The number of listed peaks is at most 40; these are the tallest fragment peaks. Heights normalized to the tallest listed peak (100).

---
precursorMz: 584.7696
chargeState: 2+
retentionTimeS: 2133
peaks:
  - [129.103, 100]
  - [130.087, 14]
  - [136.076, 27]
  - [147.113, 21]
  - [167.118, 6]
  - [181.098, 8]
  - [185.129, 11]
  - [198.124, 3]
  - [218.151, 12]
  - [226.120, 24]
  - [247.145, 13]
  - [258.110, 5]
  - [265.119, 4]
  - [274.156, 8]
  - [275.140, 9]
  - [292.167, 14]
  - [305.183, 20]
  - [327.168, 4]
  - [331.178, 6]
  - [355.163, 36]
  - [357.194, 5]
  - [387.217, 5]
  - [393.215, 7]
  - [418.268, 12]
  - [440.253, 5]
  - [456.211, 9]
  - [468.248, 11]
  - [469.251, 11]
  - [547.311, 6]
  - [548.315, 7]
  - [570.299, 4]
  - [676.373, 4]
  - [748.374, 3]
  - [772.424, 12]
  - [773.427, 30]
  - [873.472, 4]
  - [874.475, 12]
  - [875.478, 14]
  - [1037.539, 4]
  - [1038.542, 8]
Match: YQEQC(cam)AIEK
Assignment confidence: 90%
Elemental formula: C49H77N13O18S; Monoisotopic mass: 1167.5230 Da; Matched intensity: 32%; Precursor neutral mass: 1167.525 Da
What each peak is:
129.10,y(1)-18
136.08,imm Y
147.11,y(1)
130.09,y(1)-17
748.37,y(6)

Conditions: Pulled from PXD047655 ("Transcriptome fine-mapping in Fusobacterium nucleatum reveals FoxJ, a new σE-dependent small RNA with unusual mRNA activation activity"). The sample is from Fusobacterium nucleatum subsp. nucleatum ATCC 23726. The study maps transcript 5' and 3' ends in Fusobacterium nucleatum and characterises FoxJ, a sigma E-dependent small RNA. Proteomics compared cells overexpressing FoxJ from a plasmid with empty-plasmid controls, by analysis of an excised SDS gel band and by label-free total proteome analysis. Experimental condition: strain: ATCC 23726; material: cells; genome: NZ_CP028109.1. Protease used: trypsin. Data were collected with HCD fragmentation on Orbitrap Fusion.